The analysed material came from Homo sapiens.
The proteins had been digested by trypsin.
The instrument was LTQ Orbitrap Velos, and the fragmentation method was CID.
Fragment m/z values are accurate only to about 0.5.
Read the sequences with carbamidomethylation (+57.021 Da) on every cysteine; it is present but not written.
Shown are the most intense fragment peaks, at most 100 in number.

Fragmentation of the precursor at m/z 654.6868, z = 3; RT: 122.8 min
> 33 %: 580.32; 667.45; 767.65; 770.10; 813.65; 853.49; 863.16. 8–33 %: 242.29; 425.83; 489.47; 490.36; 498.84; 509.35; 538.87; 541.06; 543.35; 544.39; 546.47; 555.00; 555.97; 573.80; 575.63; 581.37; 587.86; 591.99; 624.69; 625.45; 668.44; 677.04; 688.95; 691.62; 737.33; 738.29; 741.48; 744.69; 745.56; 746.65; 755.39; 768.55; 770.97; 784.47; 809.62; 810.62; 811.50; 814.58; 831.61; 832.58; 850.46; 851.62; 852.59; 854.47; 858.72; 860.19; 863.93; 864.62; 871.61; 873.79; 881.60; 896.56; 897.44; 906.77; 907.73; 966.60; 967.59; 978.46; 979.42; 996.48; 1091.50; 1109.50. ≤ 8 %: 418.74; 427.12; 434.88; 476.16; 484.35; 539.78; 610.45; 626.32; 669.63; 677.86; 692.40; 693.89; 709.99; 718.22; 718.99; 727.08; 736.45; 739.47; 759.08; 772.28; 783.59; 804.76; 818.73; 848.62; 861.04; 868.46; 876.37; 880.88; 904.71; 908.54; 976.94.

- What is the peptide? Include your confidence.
  ESGDR[+10.0083]EALQLWSALQLK[+8.0142]
Est. probability: 99%

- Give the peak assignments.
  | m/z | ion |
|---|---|
| 509.35 | y4 |
| 580.32 | y5 |
| 667.45 | y6 |
| 853.49 | y7 |
| 966.60 | y8 |
| 755.39 | b7 |
| 868.46 | b8 |
| 434.88 | b8^2 |
| 996.48 | b9 |
| 498.84 | b9^2 |
| 1109.50 | b10 |
| 737.33 | b7-H2O |
| 425.83 | b8-H2O^2 |
| 978.46 | b9-H2O |
| 1091.50 | b10-H2O |
| 581.37 | y5 13C |
| 668.44 | y6 13C |
| 854.47 | y7 13C |
| 967.59 | y8 13C |
| 979.42 | b9-H2O 13C |